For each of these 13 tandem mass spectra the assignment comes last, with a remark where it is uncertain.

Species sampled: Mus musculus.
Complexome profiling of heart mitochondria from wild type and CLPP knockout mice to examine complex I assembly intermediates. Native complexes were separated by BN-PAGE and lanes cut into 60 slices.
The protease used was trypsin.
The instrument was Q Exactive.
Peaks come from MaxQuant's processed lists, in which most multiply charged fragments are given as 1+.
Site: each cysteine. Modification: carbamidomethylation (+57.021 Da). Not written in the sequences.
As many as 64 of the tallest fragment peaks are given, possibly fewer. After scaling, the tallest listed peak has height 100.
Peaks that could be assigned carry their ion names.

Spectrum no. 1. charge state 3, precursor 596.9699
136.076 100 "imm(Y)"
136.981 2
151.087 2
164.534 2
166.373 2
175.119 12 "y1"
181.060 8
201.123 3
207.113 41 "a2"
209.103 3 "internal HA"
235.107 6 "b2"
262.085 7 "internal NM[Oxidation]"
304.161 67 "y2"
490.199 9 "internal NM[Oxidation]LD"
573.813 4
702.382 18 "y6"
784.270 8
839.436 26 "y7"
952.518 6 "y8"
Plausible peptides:
#1 AYNM[Oxidation]LDIIHAVIDER: fairly confident
Explained intensity: 90% | Backbone bonds with an ion: 6 of 14 | Protein match: Propionyl-CoA carboxylase beta chain, mitochondrial (Pccb, Q99MN9) | Species: Mus musculus | Order not shown by the fragments: A1-Y2, N3-I7, A10-D13

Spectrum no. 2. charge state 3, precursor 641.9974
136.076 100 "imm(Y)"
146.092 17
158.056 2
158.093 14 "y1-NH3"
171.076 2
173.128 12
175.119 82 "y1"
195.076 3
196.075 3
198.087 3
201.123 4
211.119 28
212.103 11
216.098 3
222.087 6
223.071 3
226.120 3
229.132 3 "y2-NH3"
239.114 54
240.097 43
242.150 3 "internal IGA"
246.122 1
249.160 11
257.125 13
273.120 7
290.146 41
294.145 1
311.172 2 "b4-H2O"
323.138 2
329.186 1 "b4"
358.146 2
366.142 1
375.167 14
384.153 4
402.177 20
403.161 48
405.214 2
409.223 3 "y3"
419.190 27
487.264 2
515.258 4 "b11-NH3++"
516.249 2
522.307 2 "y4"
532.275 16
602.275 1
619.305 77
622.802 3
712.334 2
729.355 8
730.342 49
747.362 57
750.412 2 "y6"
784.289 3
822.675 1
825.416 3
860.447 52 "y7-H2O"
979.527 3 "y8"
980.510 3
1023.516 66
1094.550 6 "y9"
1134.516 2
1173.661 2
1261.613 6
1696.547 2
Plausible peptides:
#1 ASIGATSNKDTQDILYAR: fairly confident
Explained intensity: 29% | Backbone bonds with an ion: 7 of 17 | Protein match: Citramalyl-CoA lyase, mitochondrial (Clybl, Q8R4N0) | Species: Mus musculus | Order not shown by the fragments: A1-G4, A5-K9, T11-Q12, D13-I14, Y16-A17

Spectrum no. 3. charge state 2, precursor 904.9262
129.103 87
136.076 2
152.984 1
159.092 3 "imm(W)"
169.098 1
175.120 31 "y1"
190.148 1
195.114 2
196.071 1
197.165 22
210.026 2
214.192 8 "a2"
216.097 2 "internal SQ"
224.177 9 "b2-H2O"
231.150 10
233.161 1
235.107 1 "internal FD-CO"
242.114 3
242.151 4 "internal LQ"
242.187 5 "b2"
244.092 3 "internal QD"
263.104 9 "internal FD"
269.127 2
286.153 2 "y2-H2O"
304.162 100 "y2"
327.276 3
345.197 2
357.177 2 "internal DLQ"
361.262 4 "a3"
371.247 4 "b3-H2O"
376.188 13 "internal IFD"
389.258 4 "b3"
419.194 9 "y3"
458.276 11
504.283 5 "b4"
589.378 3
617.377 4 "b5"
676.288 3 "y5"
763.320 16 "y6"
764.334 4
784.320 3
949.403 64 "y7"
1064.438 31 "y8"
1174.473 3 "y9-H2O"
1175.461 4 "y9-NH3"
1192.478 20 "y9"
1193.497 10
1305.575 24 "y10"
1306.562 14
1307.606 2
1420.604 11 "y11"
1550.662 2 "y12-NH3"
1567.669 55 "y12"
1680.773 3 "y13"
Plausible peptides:
#1 KIFDLQDWSQEDER: confident
Explained intensity: 71% | Backbone bonds with an ion: 12 of 13 | Protein match: Succinate--CoA ligase [ADP-forming] subunit beta, mitochondrial (Sucla2, Q9Z2I9) | Species: Mus musculus | Order not shown by the fragments: Q10-E11

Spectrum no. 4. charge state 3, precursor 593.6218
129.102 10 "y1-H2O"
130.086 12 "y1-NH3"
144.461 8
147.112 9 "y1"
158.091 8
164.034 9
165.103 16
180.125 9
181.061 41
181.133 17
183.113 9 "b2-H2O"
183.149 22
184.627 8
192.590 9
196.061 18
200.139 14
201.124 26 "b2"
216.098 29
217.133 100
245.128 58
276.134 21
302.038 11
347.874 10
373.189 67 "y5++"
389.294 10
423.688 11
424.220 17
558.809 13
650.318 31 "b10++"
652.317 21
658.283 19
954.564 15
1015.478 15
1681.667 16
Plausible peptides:
#1 LSM[Oxidation]EQICRHKWM[Oxidation]K: fairly confident
Explained intensity: 23% | Backbone bonds with an ion: 4 of 12 | Protein match: Serine/threonine-protein kinase SIK3 (Sik3, Q6P4S6) | Species: Mus musculus | Order not shown by the fragments: L1-S2, M3-R8, H9-K10, W11-M12

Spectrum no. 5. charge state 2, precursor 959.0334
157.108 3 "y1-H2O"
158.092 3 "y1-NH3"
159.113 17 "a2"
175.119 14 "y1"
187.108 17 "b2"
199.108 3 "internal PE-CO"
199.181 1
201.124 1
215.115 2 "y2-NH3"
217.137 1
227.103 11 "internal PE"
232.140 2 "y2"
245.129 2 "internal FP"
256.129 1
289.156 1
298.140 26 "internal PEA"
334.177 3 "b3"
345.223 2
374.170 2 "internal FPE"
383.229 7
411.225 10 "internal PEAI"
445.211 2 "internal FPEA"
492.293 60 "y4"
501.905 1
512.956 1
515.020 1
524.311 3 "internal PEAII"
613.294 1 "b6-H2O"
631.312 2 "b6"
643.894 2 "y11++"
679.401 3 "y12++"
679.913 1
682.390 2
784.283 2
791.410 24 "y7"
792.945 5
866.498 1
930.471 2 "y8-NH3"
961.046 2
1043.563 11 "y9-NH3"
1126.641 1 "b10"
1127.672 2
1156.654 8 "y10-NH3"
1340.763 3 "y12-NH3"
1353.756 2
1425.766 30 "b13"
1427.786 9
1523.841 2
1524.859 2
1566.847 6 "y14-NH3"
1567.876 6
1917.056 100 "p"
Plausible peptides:
#1 SVFPEAIIIRPSDIFGR: confident
Explained intensity: 87% | Backbone bonds with an ion: 8 of 16 | Protein match: NADH dehydrogenase [ubiquinone] 1 alpha subcomplex subunit 9, mitochondrial (Ndufa9, Q9DC69) | Species: Mus musculus | Order not shown by the fragments: S1-V2, P4-E5, I7-R10, P11-D13, I14-F15

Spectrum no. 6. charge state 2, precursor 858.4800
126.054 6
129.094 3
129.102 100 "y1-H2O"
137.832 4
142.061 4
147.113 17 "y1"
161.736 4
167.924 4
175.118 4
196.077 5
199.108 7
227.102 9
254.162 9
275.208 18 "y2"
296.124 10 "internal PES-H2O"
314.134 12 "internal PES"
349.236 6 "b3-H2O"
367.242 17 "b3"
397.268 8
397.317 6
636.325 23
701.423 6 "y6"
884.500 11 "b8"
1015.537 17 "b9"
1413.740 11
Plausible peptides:
#1 LPRPPPPEMPESLKK: fairly confident
Explained intensity: 67% | Backbone bonds with an ion: 5 of 14 | Protein match: Solute carrier family 25 member 3 (Slc25a3, Q8VEM8) | Species: Mus musculus | Order not shown by the fragments: L1-R3, P4-E8, P10-L13

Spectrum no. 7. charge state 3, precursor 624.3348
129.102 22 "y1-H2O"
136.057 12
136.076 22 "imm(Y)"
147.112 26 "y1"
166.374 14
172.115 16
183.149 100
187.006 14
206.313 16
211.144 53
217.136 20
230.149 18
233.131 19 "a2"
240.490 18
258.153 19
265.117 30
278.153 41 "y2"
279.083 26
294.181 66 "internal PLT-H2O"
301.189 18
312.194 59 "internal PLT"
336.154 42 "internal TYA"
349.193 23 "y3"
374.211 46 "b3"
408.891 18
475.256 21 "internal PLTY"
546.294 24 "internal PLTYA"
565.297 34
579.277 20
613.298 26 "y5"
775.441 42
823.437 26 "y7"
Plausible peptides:
#1 M[Oxidation]LLMM[Oxidation]GLLLPLTYAMK: tentative
#2 M[Oxidation]LLM[Oxidation]MGLLLPLTYAMK: doubtful
Protein match: Cytochrome c1, heme protein, mitochondrial (Cyc1, Q9D0M3) | Species: Mus musculus

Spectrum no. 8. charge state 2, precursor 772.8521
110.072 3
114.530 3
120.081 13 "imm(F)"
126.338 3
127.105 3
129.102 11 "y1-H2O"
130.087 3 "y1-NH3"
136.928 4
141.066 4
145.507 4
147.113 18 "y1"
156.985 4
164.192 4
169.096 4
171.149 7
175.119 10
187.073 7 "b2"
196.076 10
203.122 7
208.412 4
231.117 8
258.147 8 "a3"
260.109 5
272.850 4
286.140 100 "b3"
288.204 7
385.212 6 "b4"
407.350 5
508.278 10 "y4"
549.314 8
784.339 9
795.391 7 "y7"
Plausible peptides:
#1 ADVVM[Oxidation]SMATDDFVK: tentative
#2 ADVVMSM[Oxidation]ATDDFVK: tentative
Protein match: Hydroxysteroid dehydrogenase-like protein 2 (Hsdl2, Q2TPA8) | Species: Mus musculus

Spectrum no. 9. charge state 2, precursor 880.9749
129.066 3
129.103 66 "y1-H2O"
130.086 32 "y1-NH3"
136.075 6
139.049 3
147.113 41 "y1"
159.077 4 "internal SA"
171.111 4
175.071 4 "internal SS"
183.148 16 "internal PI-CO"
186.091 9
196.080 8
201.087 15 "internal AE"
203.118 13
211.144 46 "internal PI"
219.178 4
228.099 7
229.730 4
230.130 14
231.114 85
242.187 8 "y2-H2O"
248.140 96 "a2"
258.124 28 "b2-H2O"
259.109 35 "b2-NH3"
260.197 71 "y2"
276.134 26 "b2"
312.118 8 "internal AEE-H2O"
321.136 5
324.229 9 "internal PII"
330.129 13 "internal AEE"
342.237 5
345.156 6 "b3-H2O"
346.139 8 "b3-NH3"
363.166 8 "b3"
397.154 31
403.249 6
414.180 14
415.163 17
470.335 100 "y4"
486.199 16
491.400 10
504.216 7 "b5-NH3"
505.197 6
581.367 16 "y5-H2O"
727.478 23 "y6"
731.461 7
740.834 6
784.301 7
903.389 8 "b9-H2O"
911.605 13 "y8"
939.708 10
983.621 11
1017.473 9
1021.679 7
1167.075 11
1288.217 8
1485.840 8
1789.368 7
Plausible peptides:
#1 QFSSAEEAALKEPIIK: fairly confident
Explained intensity: 66% | Backbone bonds with an ion: 7 of 15 | Protein match: Methylcrotonoyl-CoA carboxylase beta chain, mitochondrial (Mccc2, Q3ULD5) | Species: Mus musculus | Order not shown by the fragments: Q1-F2, S4-A8, A9-L10, K11-E12, P13-I14

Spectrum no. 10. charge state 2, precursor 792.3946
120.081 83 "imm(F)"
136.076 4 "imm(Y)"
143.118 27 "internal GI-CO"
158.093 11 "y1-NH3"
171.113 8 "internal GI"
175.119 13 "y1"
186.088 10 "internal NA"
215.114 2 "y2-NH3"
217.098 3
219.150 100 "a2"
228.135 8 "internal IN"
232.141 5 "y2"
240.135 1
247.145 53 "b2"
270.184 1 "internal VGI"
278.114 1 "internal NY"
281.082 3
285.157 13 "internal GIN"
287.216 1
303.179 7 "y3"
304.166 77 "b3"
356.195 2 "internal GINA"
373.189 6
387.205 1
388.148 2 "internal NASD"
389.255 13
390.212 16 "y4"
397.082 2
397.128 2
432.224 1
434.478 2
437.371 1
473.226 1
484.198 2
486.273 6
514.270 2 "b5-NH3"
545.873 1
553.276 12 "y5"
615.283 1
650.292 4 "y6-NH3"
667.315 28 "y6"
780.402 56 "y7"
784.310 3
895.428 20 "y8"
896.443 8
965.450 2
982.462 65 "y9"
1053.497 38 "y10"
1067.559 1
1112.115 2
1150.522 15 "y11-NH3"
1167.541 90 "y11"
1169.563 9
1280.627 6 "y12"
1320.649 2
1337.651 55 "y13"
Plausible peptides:
#1 FVGINASDINYSAGR: confident
Explained intensity: 92% | Backbone bonds with an ion: 13 of 14 | Protein match: Prostaglandin reductase-3 (Ptgr3, Q8BGC4) | Species: Mus musculus | Order not shown by the fragments: F1-V2

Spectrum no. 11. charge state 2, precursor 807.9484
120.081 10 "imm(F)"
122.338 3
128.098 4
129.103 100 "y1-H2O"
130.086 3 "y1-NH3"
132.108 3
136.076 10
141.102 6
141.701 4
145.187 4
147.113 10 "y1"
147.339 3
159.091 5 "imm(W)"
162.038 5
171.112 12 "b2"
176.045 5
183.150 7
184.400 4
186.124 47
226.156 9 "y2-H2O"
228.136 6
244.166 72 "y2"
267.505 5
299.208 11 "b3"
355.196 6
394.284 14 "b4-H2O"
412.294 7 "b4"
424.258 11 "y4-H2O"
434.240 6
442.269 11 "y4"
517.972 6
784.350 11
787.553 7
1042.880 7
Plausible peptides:
#1 IGKLEGWELFPTPK: fairly confident
Explained intensity: 63% | Backbone bonds with an ion: 6 of 13 | Protein match: NADH dehydrogenase [ubiquinone] 1 alpha subcomplex subunit 11 (Ndufa11, Q9D8B4) | Species: Mus musculus | Order not shown by the fragments: I1-G2, E5-F10, P11-T12

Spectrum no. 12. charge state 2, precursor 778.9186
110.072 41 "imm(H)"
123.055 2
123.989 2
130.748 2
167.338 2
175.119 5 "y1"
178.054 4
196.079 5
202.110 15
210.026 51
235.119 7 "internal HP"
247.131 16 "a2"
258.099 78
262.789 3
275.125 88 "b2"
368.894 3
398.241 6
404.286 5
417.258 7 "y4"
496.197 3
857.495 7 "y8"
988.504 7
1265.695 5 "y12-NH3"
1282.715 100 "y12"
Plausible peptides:
#1 HHPSIQPTLEGGKR: fairly confident
Explained intensity: 60% | Backbone bonds with an ion: 4 of 13 | Protein match: Electron transfer flavoprotein-ubiquinone oxidoreductase, mitochondrial (Etfdh, Q921G7) | Species: Mus musculus | Order not shown by the fragments: P3-Q6, P7-E10, G11-K13

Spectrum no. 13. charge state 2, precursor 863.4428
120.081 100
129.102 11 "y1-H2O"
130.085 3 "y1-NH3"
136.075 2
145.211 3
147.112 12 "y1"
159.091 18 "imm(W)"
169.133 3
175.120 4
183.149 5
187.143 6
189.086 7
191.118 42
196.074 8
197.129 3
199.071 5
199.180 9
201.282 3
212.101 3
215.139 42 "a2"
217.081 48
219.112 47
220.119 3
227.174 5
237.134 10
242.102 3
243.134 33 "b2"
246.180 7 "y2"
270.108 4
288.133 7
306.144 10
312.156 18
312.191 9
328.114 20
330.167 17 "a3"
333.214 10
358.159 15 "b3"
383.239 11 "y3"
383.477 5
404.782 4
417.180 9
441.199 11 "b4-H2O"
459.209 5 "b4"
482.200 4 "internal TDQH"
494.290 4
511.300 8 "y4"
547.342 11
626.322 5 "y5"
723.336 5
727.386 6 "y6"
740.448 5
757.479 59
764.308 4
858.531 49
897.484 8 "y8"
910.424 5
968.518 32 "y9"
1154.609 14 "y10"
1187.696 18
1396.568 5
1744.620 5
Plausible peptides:
#1 LEDTLWAGLTDQHVK: confident
Explained intensity: 31% | Backbone bonds with an ion: 12 of 14 | Protein match: 3-ketoacyl-CoA thiolase, mitochondrial (Acaa2, Q8BWT1) | Species: Mus musculus | Order not shown by the fragments: L1-E2, G8-L9